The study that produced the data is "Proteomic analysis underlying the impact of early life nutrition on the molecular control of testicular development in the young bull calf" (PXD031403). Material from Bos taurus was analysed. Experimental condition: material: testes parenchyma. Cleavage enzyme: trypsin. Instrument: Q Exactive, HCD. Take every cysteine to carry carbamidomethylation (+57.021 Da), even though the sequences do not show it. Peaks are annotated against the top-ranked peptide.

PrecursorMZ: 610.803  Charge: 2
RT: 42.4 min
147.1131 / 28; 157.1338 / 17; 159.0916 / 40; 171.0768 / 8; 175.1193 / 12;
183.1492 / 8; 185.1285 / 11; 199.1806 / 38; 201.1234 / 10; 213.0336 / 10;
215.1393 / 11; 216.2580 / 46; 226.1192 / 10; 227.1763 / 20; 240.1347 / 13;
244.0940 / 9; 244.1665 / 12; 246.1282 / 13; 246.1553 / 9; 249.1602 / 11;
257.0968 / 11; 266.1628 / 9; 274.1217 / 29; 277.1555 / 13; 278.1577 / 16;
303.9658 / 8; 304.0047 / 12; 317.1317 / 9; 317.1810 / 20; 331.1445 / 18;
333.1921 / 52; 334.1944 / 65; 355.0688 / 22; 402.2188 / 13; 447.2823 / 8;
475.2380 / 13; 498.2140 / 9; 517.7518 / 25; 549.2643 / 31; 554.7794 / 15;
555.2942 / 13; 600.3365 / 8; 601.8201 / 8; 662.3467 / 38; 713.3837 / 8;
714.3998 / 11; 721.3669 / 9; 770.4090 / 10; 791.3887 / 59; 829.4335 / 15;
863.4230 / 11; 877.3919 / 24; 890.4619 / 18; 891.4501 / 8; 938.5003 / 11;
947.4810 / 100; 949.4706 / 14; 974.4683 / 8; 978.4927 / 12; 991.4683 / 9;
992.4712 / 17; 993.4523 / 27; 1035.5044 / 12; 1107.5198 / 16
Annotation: y9 947.4810, y7 791.3887, y6 662.3467, y5 549.2643, b2 274.1217, b3 331.1445, y8 890.4619, y10 1107.5198, a2 246.1282, y1 175.1193, y2 246.1553
Putative peptide: LCGVELSSEAR, probability 99%
Modified residues: only the fixed ones; Elemental formula: C49H85N15O19S; Theoretical neutral mass: 1219.5867 Da; Backbone bonds with an ion: 8 of 10; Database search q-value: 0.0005; Order not shown by the fragments: S7-E9